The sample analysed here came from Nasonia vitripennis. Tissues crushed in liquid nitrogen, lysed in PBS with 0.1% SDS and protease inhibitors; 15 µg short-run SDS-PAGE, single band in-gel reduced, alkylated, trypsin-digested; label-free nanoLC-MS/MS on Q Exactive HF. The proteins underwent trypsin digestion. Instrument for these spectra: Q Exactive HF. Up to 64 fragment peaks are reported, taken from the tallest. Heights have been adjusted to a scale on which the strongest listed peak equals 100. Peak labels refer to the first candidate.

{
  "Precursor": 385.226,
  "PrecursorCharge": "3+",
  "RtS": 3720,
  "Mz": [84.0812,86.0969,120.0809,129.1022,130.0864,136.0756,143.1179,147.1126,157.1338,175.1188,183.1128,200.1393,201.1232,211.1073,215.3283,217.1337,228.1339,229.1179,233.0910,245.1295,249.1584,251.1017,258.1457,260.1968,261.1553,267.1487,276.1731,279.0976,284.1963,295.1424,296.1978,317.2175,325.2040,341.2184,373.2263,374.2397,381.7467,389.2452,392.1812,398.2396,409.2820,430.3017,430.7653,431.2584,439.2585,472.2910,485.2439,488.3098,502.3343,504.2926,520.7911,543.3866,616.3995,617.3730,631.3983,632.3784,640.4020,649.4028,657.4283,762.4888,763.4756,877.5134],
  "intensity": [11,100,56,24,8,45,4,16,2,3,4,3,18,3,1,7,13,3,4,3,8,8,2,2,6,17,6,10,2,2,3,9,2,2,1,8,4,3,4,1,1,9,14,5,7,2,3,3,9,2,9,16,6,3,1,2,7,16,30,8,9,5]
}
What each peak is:
84.0812,imm(K-NH3)
86.0969,imm(L/I)
120.0809,imm(F)
129.1022,y1-H2O
130.0864,y1-NH3
136.0756,imm(Y)
147.1126,y1
201.1232,internal DI-CO
229.1179,internal DI
249.1584,a2
251.1017,internal YD-CO
261.1553,y2
279.0976,internal YD
325.2040,y5^2
374.2397,y3
381.7467,y6^2
392.1812,b3
439.2585,y7^2
502.3343,y4
520.7911,y8^2
632.3784,y5-NH3
649.4028,y5
762.4888,y6
877.5134,y7
Ranked matches:
1. LYDIFKLNK 99%
Chemical formula: C56H88N12O14 | Explained intensity: 65% | Backbone bonds with an ion: 8 of 8 | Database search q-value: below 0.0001 | Neutral mass: 1152.656 Da
Likely also present: INILGLK, charge 2, m/z 385.76; its peaks: b2 228.1339, y2 260.1968, y3 317.2175, b3 341.2184, y4 430.3017, y5 543.3866, y6 657.4283